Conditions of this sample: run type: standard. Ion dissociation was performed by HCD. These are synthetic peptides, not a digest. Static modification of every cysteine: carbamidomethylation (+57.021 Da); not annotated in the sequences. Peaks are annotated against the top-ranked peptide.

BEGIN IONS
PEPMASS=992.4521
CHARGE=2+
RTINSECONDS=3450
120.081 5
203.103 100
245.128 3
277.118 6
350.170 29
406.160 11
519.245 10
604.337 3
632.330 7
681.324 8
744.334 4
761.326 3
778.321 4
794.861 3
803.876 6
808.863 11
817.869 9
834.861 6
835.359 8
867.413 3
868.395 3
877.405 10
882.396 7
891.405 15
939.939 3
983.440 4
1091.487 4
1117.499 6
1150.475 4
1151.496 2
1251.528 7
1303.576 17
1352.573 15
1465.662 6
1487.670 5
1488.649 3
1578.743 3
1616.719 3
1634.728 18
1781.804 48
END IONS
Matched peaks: [(203.103, "y(2)"), (350.170, "y(3)"), (681.324, "y(6)"), (867.413, "y(7)"), (1091.487, "y(9)"), (1251.528, "y(10)"), (1352.573, "y(11)"), (1465.662, "y(12)"), (1578.743, "y(13)"), (277.118, "b(2)"), (406.160, "b(3)"), (519.245, "b(4)"), (632.330, "b(5)"), (1117.499, "b(9)"), (1303.576, "b(10)"), (1487.670, "b(12)"), (744.334, "b(12)^2"), (1634.728, "b(13)"), (817.869, "b(13)^2"), (1781.804, "b(14)"), (891.405, "b(14)^2"), (939.939, "b(15)^2"), (1616.719, "b(13)-H2O"), (808.863, "b(13)-H2O^2"), (882.396, "b(14)-H2O^2"), (604.337, "a(5)"), (983.440, "prec-H2O^2"), (245.128, "FP internal"), (120.081, "immonium F")]
Candidate: FEELLTCSHWPSFFPS 99%
Stretches of unproven order: F1-E2, S8-H9, P11-S12